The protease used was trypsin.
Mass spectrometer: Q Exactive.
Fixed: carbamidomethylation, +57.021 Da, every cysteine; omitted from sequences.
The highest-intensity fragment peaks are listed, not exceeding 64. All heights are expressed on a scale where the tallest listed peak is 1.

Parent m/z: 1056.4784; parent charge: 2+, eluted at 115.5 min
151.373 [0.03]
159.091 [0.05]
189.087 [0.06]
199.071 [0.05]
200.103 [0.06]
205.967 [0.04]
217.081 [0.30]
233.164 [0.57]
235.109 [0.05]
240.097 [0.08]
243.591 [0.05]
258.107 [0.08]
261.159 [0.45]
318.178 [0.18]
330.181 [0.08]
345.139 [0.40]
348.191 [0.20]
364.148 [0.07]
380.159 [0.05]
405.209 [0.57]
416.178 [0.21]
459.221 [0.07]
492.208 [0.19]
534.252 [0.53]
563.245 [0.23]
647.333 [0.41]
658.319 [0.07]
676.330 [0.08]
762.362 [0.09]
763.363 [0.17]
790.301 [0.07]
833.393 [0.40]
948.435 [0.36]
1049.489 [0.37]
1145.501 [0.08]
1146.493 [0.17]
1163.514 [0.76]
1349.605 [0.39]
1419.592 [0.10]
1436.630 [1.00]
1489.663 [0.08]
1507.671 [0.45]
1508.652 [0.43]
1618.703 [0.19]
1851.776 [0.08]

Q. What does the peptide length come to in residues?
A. It contains 19 residues.

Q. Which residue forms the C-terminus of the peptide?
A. K, lysine.

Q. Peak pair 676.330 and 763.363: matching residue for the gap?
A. Observed difference: 87.033. Matching residue: serine (S). Residue mass: 87.032.

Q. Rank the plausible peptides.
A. IFSEQASWNTDADIESGNK 0.99

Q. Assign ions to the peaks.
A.
* 318.178 = y(3)+
* 405.209 = y(4)+
* 534.252 = y(5)+
* 647.333 = y(6)+
* 762.362 = y(7)+
* 833.393 = y(8)+
* 948.435 = y(9)+
* 1049.489 = y(10)+
* 1163.514 = y(11)+
* 1349.605 = y(12)+
* 1436.630 = y(13)+
* 1507.671 = y(14)+
* 261.159 = b(2)+
* 348.191 = b(3)+
* 676.330 = b(6)+
* 763.363 = b(7)+
* 1851.776 = b(17)+
* 1145.501 = y(11)-H2O+
* 1146.493 = y(11)-NH3+
* 1419.592 = y(13)-NH3+
* 1489.663 = y(14)-H2O+
* 1618.703 = y(15)-NH3+
* 330.181 = b(3)-H2O+
* 459.221 = b(4)-H2O+
* 658.319 = b(6)-H2O+
* 233.164 = a(2)+
* 189.087 = internal-SE-CO
* 199.071 = internal-SE-H2O
* 200.103 = internal-QA
* 217.081 = internal-SE
* 235.109 = internal-FS
* 240.097 = internal-EQ-H2O
* 258.107 = internal-EQ
* 345.139 = internal-SEQ
* 364.148 = internal-FSE
* 416.178 = internal-SEQA
* 492.208 = internal-FSEQ
* 159.091 = imm W

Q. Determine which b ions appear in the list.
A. b2, b3, b6, b7 and b17.

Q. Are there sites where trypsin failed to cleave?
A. It has none.